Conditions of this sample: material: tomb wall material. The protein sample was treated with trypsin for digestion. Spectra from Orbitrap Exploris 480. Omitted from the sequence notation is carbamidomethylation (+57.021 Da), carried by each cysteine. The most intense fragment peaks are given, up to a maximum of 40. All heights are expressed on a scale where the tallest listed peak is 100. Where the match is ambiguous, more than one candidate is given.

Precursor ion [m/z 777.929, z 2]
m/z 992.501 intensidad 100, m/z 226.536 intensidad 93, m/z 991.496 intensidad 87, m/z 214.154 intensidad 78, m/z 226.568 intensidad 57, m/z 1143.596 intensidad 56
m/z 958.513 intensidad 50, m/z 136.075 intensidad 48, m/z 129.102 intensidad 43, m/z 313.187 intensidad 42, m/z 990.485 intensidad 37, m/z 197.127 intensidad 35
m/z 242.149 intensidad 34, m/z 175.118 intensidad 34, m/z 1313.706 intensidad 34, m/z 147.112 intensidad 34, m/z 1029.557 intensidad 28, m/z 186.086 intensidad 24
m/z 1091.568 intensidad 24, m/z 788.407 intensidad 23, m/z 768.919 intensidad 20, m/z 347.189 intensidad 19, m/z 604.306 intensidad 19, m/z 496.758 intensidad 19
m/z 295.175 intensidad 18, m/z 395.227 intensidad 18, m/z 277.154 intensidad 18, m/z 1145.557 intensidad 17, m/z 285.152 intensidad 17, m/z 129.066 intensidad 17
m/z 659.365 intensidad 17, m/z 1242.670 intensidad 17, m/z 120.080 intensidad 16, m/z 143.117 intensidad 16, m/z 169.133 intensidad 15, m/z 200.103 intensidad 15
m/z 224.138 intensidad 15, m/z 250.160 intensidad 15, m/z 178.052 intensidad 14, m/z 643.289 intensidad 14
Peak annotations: 992.501 = b11-H2O+, 214.154 = a2+, 1143.596 = y12+, 958.513 = y10+, 129.102 = y1-H2O+, 313.187 = b3+, 242.149 = b2+, 1313.706 = y14+, 147.112 = y1+, 1029.557 = y11+, 186.086 = NA internal, 1091.568 = b12-H2O+, 788.407 = y8+, 768.919 = p-H2O++, 347.189 = y3+, 295.175 = b3-H2O+, 395.227 = b4-NH3+, 285.152 = AVN internal, 129.066 = AG internal, 659.365 = y7+, 1242.670 = y13+, 224.138 = b2-H2O+
Likeliest peptide: QIAVNAGLEGGVVAEK
How sure: firm, 99%
Also possible: -
Calculated monoisotopic mass: 1553.8413 Da
Matched intensity: 56%
Cleavages seen: 9 of 15
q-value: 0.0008
Measured neutral mass: 1553.843 Da
Stretches of unproven order: Q1-I2, G7-L8, G10-V13, A14-E15